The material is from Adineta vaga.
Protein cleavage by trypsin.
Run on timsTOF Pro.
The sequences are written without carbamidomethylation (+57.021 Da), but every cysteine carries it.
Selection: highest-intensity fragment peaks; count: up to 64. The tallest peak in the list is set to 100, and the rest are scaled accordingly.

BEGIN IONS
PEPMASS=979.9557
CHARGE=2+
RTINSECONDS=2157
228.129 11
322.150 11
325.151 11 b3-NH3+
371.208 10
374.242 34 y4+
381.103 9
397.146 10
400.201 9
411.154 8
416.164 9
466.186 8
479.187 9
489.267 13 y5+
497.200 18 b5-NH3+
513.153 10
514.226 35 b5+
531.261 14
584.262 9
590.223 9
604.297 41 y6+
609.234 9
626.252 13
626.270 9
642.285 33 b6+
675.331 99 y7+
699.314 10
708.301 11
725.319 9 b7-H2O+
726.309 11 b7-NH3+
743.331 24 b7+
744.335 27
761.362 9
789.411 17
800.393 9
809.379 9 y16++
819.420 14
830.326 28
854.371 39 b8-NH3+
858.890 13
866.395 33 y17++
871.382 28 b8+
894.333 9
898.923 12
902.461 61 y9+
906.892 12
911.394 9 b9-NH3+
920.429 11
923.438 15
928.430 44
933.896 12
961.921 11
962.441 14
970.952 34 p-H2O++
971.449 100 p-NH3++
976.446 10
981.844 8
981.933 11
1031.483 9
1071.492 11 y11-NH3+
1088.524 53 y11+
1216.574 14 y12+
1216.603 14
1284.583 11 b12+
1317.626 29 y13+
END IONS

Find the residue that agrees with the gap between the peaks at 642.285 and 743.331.
Observed difference: 101.046. Matching residue: threonine (T). Residue mass: 101.048.

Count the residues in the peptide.
It has 19 residues.

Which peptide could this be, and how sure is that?
NLNGDQTQGENIADN[Deamidated]GGIK - 0.99

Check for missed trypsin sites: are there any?
No missed sites.